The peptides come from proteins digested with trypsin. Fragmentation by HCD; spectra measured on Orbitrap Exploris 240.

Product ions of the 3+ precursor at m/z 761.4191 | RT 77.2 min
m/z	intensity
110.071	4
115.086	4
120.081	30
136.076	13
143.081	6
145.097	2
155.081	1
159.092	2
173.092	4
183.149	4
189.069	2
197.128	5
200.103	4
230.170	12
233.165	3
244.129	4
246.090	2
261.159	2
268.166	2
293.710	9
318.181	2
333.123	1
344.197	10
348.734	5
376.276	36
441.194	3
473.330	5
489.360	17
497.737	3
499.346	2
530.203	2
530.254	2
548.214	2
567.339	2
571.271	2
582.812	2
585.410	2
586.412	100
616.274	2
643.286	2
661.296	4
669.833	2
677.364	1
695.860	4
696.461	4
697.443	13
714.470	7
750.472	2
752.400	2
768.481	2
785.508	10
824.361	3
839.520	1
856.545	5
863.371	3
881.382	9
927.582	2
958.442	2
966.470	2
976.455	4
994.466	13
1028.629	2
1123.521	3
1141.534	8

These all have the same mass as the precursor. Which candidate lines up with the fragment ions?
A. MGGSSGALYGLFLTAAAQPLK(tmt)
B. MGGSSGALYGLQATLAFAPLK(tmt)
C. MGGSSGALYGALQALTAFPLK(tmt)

MGGSSGALYGLFLTAAAQPLK(tmt), option A. Matching b and y ions: 18 for A, 12 for B and 11 for C.

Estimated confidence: very strong
Matched peaks: y1+ (376.276), y2+ (489.360), y3+ (586.412), y3++ (293.710), y4+ (714.470), y5+ (785.508), y6+ (856.545), y7+ (927.582), y8+ (1028.629), b2+ (189.069), b3+ (246.090), b4+ (333.123), b7+ (548.214), b8+ (661.296), b9+ (824.361), b10+ (881.382), b11+ (994.466), b12+ (1141.534), y4-H2O+ (696.461), y4-NH3+ (697.443), y5-NH3+ (768.481), y6-NH3+ (839.520), b7-H2O+ (530.203), b8-H2O+ (643.286), b10-H2O+ (863.371), b11-H2O+ (976.455), b12-H2O+ (1123.521), a11+ (966.470), int. AA-CO (115.086), int. AA (143.081), int. TA-CO (145.097), int. TA-H2O (155.081), int. TA (173.092), int. AQ (200.103), int. LF-CO (233.165), int. TAA (244.129), int. LF (261.159), int. GLF (318.181), imm. F (120.081), imm. Y (136.076), intact tag (230.170)